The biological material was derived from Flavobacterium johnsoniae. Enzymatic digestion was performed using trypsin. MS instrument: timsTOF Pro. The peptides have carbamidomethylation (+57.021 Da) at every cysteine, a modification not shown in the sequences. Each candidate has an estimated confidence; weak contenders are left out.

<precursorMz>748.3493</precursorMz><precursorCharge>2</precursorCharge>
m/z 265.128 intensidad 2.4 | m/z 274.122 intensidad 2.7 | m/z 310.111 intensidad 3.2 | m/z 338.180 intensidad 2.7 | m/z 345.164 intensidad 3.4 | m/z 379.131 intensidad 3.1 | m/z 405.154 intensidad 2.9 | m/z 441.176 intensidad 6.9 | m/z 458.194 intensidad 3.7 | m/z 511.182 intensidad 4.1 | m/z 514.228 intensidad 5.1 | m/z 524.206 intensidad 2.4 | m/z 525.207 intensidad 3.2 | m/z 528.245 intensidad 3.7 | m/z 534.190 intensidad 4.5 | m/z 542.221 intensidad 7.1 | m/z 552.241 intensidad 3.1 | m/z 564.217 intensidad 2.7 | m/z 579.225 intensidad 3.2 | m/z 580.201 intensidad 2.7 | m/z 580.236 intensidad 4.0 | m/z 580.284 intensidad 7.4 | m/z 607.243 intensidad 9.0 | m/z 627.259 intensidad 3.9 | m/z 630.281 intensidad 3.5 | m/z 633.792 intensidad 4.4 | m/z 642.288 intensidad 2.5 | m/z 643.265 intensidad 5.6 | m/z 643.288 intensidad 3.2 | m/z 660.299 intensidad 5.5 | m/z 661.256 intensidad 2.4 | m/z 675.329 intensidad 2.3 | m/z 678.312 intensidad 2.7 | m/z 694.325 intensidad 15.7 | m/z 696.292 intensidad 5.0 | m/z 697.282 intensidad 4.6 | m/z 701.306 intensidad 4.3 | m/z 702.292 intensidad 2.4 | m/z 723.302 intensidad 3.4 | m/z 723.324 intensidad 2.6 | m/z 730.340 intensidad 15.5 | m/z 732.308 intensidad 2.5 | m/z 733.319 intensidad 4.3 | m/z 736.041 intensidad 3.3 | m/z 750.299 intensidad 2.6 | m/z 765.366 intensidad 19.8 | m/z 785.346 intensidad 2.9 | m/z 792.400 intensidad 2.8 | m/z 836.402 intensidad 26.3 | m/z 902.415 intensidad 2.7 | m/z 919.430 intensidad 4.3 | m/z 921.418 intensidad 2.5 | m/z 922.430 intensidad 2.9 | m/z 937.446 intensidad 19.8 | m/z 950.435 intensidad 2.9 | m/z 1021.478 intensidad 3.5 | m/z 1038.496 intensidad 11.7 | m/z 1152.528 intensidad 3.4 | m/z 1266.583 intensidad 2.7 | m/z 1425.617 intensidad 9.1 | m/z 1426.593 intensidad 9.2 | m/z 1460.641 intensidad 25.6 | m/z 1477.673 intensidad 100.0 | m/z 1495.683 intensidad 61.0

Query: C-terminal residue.
R (arginine).

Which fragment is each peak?
y2+ 338.180 | b4-NH3+ 441.176 | b4+ 458.194 | b5-NH3+ 542.221 | y4+ 580.284 | y11++ 633.792 | b6-H2O+ 642.288 | b6-NH3+ 643.265 | b6+ 660.299 | y5+ 694.325 | y6+ 765.366 | b8-NH3+ 785.346 | y7+ 836.402 | y8-H2O+ 919.430 | y8+ 937.446 | y9-NH3+ 1021.478 | y9+ 1038.496 | y10+ 1152.528 | y11+ 1266.583 | prec+ 1495.683

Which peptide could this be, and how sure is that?
QTNNTTAANNQYR
Probability: 99%